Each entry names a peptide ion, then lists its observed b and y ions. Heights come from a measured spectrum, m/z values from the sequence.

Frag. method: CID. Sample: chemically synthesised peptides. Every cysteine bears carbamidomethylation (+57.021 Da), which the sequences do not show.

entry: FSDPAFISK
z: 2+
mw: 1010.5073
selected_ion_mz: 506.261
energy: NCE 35
MZ: [234.145, 235.108, 247.652, 283.171, 331.697, 347.229, 350.135, 432.727, 447.187, 494.297, 518.225, 565.334, 662.387, 665.293, 777.414, 778.377, 864.446, 865.409]
abundance: [11, 31, 3, 1, 29, 8, 25, 4, 5, 26, 2, 5, 91, 13, 100, 44, 23, 12]
assignment: ["y2", "b2", "y4^2+", "y5^2+", "y6^2+", "y3", "b3", "y8^2+", "b4", "y4", "b5", "y5", "y6", "b6", "y7", "b7", "y8", "b8"]

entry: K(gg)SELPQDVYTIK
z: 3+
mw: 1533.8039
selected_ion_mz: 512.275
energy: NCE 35
MZ: [260.197, 286.656, 312.192, 330.177, 335.182, 361.245, 369.705, 399.211, 433.735, 456.725, 459.220, 482.261, 506.259, 524.308, 538.803, 572.304, 587.791, 603.324, 623.376, 638.314, 646.840, 669.357, 694.856, 738.403, 797.415, 866.462, 912.442, 963.515]
abundance: [3, 2, 3, 3, 12, 9, 5, 70, 2, 44, 10, 73, 8, 41, 5, 100, 7, 5, 24, 6, 9, 9, 7, 71, 5, 9, 5, 3]
assignment: ["y2", "b4^2+", "y5^2+", "b2", "b5^2+", "y3", "y6^2+", "b6^2+", "y7^2+", "b7^2+", "b3", "y8^2+", "b8^2+", "y4", "y9^2+", "b4", "b9^2+", "y10^2+", "y5", "b10^2+", "y11^2+", "b5", "b11^2+", "y6", "b6", "y7", "b7", "y8"]

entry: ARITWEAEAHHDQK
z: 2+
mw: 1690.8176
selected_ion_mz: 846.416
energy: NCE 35
MZ: [275.171, 390.198, 442.277, 527.257, 532.741, 583.291, 628.357, 651.821, 664.316, 709.334, 732.847, 735.353, 757.399, 773.363, 810.898, 828.436, 864.396, 935.433, 957.479, 1028.516, 1064.476, 1165.575, 1250.555, 1302.634, 1417.661, 1464.687]
abundance: [17, 19, 4, 34, 13, 4, 8, 13, 17, 100, 8, 42, 34, 92, 4, 85, 6, 21, 57, 28, 4, 75, 6, 25, 57, 4]
assignment: ["y2", "y3", "b4", "y4", "y9^2+", "b10^2+", "b5", "b11^2+", "y5", "b12^2+", "y12^2+", "y6", "b6", "b13^2+", "y13^2+", "b7", "y7", "y8", "b8", "b9", "y9", "b10", "y10", "b11", "b12", "y12"]

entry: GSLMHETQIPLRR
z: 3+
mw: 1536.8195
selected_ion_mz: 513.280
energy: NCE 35
MZ: [175.119, 258.145, 271.182, 327.724, 389.185, 391.753, 442.277, 442.700, 444.304, 499.242, 506.799, 526.244, 541.357, 575.328, 640.848, 655.287, 682.361, 697.390, 740.906, 884.393, 997.477]
abundance: [4, 9, 9, 2, 1, 2, 20, 12, 2, 3, 100, 5, 16, 93, 84, 7, 5, 22, 1, 5, 2]
assignment: ["y1", "b3", "y4^2+", "y5^2+", "b4", "y6^2+", "y7^2+", "b8^2+", "y3", "b9^2+", "y8^2+", "b5", "y4", "y9^2+", "y10^2+", "b6", "b12^2+", "y11^2+", "y12^2+", "b8", "b9"]

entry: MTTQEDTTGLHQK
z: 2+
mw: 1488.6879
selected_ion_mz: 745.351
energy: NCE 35
MZ: [233.095, 275.171, 342.195, 412.230, 462.202, 514.754, 525.314, 578.783, 582.336, 591.244, 608.269, 629.307, 672.298, 679.831, 683.383, 706.271, 784.431, 807.319, 899.458, 908.367, 965.388, 1028.501, 1078.472, 1156.559, 1215.531, 1257.607, 1343.590, 1358.655]
abundance: [4, 10, 1, 30, 4, 2, 10, 11, 36, 11, 1, 100, 4, 32, 27, 19, 51, 5, 65, 4, 4, 66, 11, 19, 40, 18, 13, 3]
assignment: ["b2", "y2", "y6^2+", "y3", "b4", "y9^2+", "y4", "y10^2+", "y5", "b5", "b11^2+", "y11^2+", "b12^2+", "y12^2+", "y6", "b6", "y7", "b7", "y8", "b8", "b9", "y9", "b10", "y10", "b11", "y11", "b12", "y12"]

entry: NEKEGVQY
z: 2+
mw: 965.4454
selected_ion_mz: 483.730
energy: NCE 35
MZ: [182.081, 244.093, 310.140, 329.164, 362.187, 372.188, 393.193, 409.208, 426.709, 466.230, 501.230, 558.252, 595.272, 657.320, 723.367, 785.379, 852.410]
abundance: [58, 42, 29, 3, 2, 6, 98, 5, 5, 54, 8, 4, 15, 50, 92, 100, 3]
assignment: ["y1", "b2", "y2", "b6^2+", "y6^2+", "b3", "b7^2+", "y3", "y7^2+", "y4", "b4", "b5", "y5", "b6", "y6", "b7", "y7"]

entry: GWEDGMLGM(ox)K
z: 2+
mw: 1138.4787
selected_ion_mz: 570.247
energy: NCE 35
MZ: [244.108, 294.148, 351.170, 373.151, 384.175, 448.696, 464.254, 488.178, 541.736, 545.199, 595.294, 652.316, 676.240, 767.343, 789.324, 846.345, 896.385, 993.380]
abundance: [69, 7, 33, 13, 1, 6, 32, 17, 17, 6, 7, 36, 16, 77, 23, 4, 100, 11]
assignment: ["b2", "y2", "y3", "b3", "y7^2+", "y8^2+", "y4", "b4", "y9^2+", "b5", "y5", "y6", "b6", "y7", "b7", "b8", "y8", "b9"]

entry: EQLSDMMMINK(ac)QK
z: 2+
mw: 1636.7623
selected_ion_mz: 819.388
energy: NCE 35
MZ: [258.108, 275.171, 371.193, 445.277, 559.320, 573.251, 634.296, 672.404, 682.306, 690.838, 704.292, 746.336, 754.867, 803.444, 835.332, 934.485, 966.373, 1065.525, 1079.457, 1180.552, 1193.500, 1267.584, 1363.605, 1380.668, 1491.664]
abundance: [4, 4, 4, 16, 100, 4, 3, 45, 6, 11, 9, 2, 4, 57, 9, 44, 15, 21, 34, 20, 5, 25, 6, 12, 6]
assignment: ["b2", "y2", "b3", "y3", "y4", "b5", "y10^2+", "y5", "b11^2+", "y11^2+", "b6", "b12^2+", "y12^2+", "y6", "b7", "y7", "b8", "y8", "b9", "y9", "b10", "y10", "b11", "y11", "b12"]

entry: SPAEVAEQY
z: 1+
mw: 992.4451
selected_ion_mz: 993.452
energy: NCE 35
MZ: [310.140, 385.172, 439.182, 484.240, 510.219, 555.277, 609.288, 684.320, 738.330, 809.368, 812.378]
abundance: [1, 8, 3, 32, 5, 29, 7, 59, 4, 2, 100]
assignment: ["y2", "b4", "y3", "b5", "y4", "b6", "y5", "b7", "y6", "y7", "b8"]

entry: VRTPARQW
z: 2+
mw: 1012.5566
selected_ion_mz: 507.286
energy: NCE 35
MZ: [205.097, 256.177, 329.177, 333.156, 341.211, 357.224, 379.701, 405.241, 457.751, 489.257, 525.314, 560.294, 657.347, 681.415, 758.394, 809.474]
abundance: [11, 30, 11, 15, 70, 19, 7, 78, 15, 11, 22, 4, 78, 19, 100, 7]
assignment: ["y1", "b2", "y5^2+", "y2", "b6^2+", "b3", "y6^2+", "b7^2+", "y7^2+", "y3", "b5", "y4", "y5", "b6", "y6", "b7"]

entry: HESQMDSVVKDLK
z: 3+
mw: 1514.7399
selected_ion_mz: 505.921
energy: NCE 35
MZ: [260.197, 267.109, 375.224, 394.747, 408.153, 482.199, 602.387, 613.240, 625.326, 628.782, 685.324, 689.848, 701.456, 728.267, 788.488, 815.299, 914.367, 1013.436]
abundance: [36, 3, 1, 7, 1, 4, 5, 1, 7, 100, 3, 4, 2, 6, 1, 1, 3, 3]
assignment: ["y2", "b2", "y3", "y7^2+", "b7^2+", "b4", "y5", "b5", "y11^2+", "b11^2+", "b12^2+", "y12^2+", "y6", "b6", "y7", "b7", "b8", "b9"]

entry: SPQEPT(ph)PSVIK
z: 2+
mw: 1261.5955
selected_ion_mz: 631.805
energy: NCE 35
MZ: [185.092, 260.197, 272.179, 313.151, 359.265, 362.686, 411.212, 442.193, 446.297, 539.246, 543.350, 588.289, 720.260, 724.364, 821.417, 950.459, 1003.413, 1078.518, 1116.497]
abundance: [2, 10, 3, 8, 4, 1, 25, 76, 4, 19, 64, 43, 3, 10, 100, 3, 4, 2, 10]
assignment: ["b2", "y2", "y5^2+", "b3", "y3", "y6^2+", "y7^2+", "b4", "y4", "b5", "y5", "y10^2+", "b6", "y6", "y7", "y8", "b9", "y9", "b10"]